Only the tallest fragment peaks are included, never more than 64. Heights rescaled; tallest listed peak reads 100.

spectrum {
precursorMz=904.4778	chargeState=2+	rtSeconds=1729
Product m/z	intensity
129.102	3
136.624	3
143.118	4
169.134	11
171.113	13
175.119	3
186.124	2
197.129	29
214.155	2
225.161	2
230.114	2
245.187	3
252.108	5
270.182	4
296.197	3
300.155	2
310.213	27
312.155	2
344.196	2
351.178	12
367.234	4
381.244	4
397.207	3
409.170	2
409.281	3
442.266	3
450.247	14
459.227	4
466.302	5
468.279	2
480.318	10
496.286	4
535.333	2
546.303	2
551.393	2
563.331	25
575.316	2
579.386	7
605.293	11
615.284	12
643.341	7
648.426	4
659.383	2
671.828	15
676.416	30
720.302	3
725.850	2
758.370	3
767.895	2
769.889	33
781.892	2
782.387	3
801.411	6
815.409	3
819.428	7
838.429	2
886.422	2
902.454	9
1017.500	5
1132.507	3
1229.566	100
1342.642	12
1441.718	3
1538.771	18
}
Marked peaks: y1 175.119, y5 575.316, y7 801.411, y8 902.454, y10 1132.507, y11 1229.566, y11 2+ 615.284, y12 1342.642, y12 2+ 671.828, y13 1441.718, y14 1538.771, y14 2+ 769.889, y15 2+ 819.428, b2 171.113, b3 270.182, b4 367.234, b5 466.302, b6 579.386, a2 143.118, a6 551.393, internal-VP-CO 169.134, internal-VP 197.129, internal-VVP 296.197, internal-LAD 300.155, internal-PVL 310.213, internal-VPVL 409.281
Putative peptide: AVVPVLPDDTPETLADR (99%)
PTMs: none
Calculated mass: 1806.9363 Da
Intensity explained: 63%
Backbone bonds with an ion: 10 of 16
Measured neutral mass: 1806.941 Da

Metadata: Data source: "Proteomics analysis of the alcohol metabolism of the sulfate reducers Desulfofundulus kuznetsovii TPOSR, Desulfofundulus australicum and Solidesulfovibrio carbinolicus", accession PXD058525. The proteins were cleaved with trypsin. The spectra come from Orbitrap Exploris 480, and fragmentation was by HCD.